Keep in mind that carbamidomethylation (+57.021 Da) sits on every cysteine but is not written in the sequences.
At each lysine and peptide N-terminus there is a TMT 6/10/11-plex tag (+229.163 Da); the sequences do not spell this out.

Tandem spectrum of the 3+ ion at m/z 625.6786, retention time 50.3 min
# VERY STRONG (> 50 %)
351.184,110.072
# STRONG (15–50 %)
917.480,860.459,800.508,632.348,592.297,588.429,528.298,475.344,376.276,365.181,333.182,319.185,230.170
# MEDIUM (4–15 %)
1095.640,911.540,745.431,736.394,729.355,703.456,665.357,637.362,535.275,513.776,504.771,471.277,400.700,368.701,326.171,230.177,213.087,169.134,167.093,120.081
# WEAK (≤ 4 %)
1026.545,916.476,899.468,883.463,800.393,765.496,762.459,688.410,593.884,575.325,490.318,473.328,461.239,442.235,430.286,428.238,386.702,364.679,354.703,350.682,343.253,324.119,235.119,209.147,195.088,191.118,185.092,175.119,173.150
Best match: M(+15.99)ASGHAFQPDLVK, probability 0.99
Mods: oxidation on M1 | Chemical formula: C78[13C]8H137N19[15N]2O23S | Error: +0.7 ppm | Intensity explained: 58% | Bonds covered: 9 of 12 | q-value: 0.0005 | Protein's organism: Homo sapiens | Residues whose order the peaks leave open: M1-S3, F7-Q8
Explained peaks: 110.072 (imm H) | 365.181 (b(5)++) | 230.170 (tag ion) | 376.276 (y(1)+) | 528.298 (b(4)-CH4SO+) | 800.508 (y(5)+) | 588.429 (y(3)+) | 592.297 (b(4)+) | 475.344 (y(2)+) | 400.700 (b(6)++) | 167.093 (int GH-CO) | 120.081 (imm F) | 665.357 (b(5)-CH4SO+) | 213.087 (int PD) | 703.456 (y(4)+) | 736.394 (b(6)-CH4SO+) | 326.171 (int PDL) | 471.277 (b(3)-CH4SO+) | 911.540 (y(6)-NH3+) | 729.355 (b(5)+) | 535.275 (b(3)+) | 195.088 (int GH) | 883.463 (b(7)-CH4SO+) | 800.393 (b(6)+) | 185.092 (int PD-CO)

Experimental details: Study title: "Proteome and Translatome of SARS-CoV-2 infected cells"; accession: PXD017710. Species of origin: Homo sapiens. Sample conditions: run type: fraction series; material: cells; fraction: 7. The digestion used trypsin. Instrument and fragmentation method: Q Exactive HF, HCD.